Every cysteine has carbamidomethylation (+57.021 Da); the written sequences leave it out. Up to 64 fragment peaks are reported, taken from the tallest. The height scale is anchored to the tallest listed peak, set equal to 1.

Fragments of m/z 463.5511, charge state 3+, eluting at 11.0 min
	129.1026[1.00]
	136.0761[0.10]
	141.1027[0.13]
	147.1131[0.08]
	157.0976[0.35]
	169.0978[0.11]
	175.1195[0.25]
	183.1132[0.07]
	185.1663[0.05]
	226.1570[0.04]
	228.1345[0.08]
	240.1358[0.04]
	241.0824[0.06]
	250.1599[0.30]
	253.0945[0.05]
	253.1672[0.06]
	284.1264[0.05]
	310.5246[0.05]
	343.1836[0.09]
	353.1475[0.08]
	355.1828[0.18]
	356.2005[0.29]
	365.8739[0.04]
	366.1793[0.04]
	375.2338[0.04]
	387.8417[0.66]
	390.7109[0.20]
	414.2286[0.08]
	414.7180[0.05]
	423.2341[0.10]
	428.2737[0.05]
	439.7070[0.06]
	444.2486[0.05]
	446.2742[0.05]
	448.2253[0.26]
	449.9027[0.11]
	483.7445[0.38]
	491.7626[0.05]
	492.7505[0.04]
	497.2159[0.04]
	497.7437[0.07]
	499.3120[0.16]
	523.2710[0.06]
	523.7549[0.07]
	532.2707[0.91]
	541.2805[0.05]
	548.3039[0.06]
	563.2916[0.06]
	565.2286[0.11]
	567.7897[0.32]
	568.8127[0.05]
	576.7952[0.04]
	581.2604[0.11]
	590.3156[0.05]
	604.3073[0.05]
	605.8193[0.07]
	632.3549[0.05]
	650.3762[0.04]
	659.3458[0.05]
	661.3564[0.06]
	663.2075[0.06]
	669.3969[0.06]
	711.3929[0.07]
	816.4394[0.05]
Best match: GVAPADS(+79.97)PDAPRR
Reliability: confident
Modified residues: phosphorylation on S7
Chemical formula: C54H90N19O22P
Calculated monoisotopic mass: 1387.6245 Da
Share of listed intensity explained: 69%
Bond coverage: 7 of 12
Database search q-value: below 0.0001
Precursor neutral mass: 1387.631 Da
Order not fixed by the main ion series: G1-V2, P4-A5, D6-S7, P8-D9, P11-R12
Interpreted peaks:
	129.1026[1.00] <a2>
	136.0761[0.10] <unknown>
	141.1027[0.13] <internal AP-28>
	147.1131[0.08] <unknown>
	157.0976[0.35] <b2>
	169.0978[0.11] <internal AP>
	175.1195[0.25] <y1>
	183.1132[0.07] <unknown>
	185.1663[0.05] <unknown>
	226.1570[0.04] <unknown>
	228.1345[0.08] <b3>
	240.1358[0.04] <internal APA>
	241.0824[0.06] <unknown>
	250.1599[0.30] <y4^2>
	253.0945[0.05] <unknown>
	253.1672[0.06] <unknown>
	284.1264[0.05] <internal PAD>
	310.5246[0.05] <unknown>
	343.1836[0.09] <unknown>
	353.1475[0.08] <unknown>
	355.1828[0.18] <unknown>
	356.2005[0.29] <y6^2>
	365.8739[0.04] <unknown>
	366.1793[0.04] <unknown>
	375.2338[0.04] <unknown>
	387.8417[0.66] <y10^3>
	390.7109[0.20] <y7-98^2>
	414.2286[0.08] <unknown>
	414.7180[0.05] <unknown>
	423.2341[0.10] <unknown>
	428.2737[0.05] <y3>
	439.7070[0.06] <unknown>
	444.2486[0.05] <unknown>
	446.2742[0.05] <unknown>
	448.2253[0.26] <y8-98^2>
	449.9027[0.11] <unknown>
	483.7445[0.38] <y9-98^2>
	491.7626[0.05] <unknown>
	492.7505[0.04] <unknown>
	497.2159[0.04] <y8^2>
	497.7437[0.07] <unknown>
	499.3120[0.16] <y4>
	523.2710[0.06] <unknown>
	523.7549[0.07] <unknown>
	532.2707[0.91] <y10-98^2>
	541.2805[0.05] <unknown>
	548.3039[0.06] <unknown>
	563.2916[0.06] <unknown>
	565.2286[0.11] <unknown>
	567.7897[0.32] <y11-98^2>
	568.8127[0.05] <unknown>
	576.7952[0.04] <unknown>
	581.2604[0.11] <y10^2>
	590.3156[0.05] <unknown>
	604.3073[0.05] <unknown>
	605.8193[0.07] <unknown>
	632.3549[0.05] <unknown>
	650.3762[0.04] <unknown>
	659.3458[0.05] <unknown>
	661.3564[0.06] <unknown>
	663.2075[0.06] <internal PADS(+79.97)PD>
	669.3969[0.06] <unknown>
	711.3929[0.07] <y6>
	816.4394[0.05] <unknown>

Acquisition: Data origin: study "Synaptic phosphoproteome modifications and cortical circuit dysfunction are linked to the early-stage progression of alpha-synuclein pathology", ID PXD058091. Species of origin: Mus musculus. Protease for the digest: trypsin. Run on Orbitrap Fusion Lumos, fragmented with HCD.